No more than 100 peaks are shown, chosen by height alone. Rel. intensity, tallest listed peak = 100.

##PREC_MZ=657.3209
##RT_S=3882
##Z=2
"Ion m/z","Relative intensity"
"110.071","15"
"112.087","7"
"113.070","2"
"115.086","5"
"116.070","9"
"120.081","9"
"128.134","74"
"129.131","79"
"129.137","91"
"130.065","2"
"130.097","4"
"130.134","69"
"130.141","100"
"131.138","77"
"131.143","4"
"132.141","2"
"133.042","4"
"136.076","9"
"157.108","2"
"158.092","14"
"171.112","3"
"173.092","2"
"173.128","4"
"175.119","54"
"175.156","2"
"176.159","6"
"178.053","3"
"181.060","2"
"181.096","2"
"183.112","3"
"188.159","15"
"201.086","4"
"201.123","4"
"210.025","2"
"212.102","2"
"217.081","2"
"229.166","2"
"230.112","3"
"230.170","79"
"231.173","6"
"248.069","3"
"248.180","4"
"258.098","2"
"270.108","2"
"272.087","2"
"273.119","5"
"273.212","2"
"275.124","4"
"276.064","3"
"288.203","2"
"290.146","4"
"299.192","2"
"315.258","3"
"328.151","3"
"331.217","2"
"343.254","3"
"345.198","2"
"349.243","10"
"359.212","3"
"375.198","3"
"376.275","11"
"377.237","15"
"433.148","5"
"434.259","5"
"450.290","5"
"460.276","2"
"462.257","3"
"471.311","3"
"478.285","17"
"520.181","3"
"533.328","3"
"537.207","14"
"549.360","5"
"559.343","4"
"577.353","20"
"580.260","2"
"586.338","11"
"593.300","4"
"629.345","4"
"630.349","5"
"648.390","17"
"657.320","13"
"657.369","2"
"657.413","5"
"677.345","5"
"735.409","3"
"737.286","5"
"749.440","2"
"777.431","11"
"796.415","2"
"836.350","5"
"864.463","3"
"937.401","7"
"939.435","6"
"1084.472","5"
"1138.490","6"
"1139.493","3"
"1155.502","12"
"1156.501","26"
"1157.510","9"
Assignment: (+229.16)-FTVAESC(+57.02)DR
Probability correct: 99%
Chemical formula: C52[13C]4H89N14[15N]O19S; Monoisotopic mass: 1312.6284 Da; Precursor error: -0.9 ppm; Explained intensity: 74%; Backbone bonds with an ion: 8 of 8; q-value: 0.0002; Species: Homo sapiens; Neutral mass: 1312.627 Da; Stretches of unproven order: none
Ions assigned: reporter ion = 130.141, reporter ion = 129.137, reporter ion = 129.131, intact tag = 230.170, reporter ion = 131.138, reporter ion = 128.134, reporter ion = 130.134, y1 = 175.119, b3 = 577.353, b2 = 478.285, b4 = 648.390, b1 = 377.237, y1-NH3 = 158.092, y4 = 537.207, precursor^2 = 657.320, b5 = 777.431, a1 = 349.243, Imm-F = 120.081, y8 = 937.401, Imm-R-NH3 = 112.087, intact tag isotope = 231.173, y7 = 836.350, y3-NH3 = 433.148, a3 = 549.360, y2-NH3 = 273.119, y6 = 737.286, a2 = 450.290, Imm-C(cam) = 133.042, y2 = 290.146, reporter ion = 131.143, b3-H2O = 559.343, b6 = 864.463, y4-NH3 = 520.181, a5 = 749.440, y1-H2O = 157.108, b2-H2O = 460.276, reporter ion isotope = 132.141

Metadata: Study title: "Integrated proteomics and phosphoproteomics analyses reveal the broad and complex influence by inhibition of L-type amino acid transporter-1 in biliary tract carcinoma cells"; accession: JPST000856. organism=Homo sapiens. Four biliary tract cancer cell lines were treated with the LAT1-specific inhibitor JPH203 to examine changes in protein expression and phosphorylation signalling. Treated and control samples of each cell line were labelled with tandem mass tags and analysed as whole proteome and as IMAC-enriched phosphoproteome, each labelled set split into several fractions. Experimental condition: strain: KKU-213; material: biliary tract cancer cells; extract: whole proteome. enzyme=trypsin. Mass spectrometer: Q Exactive.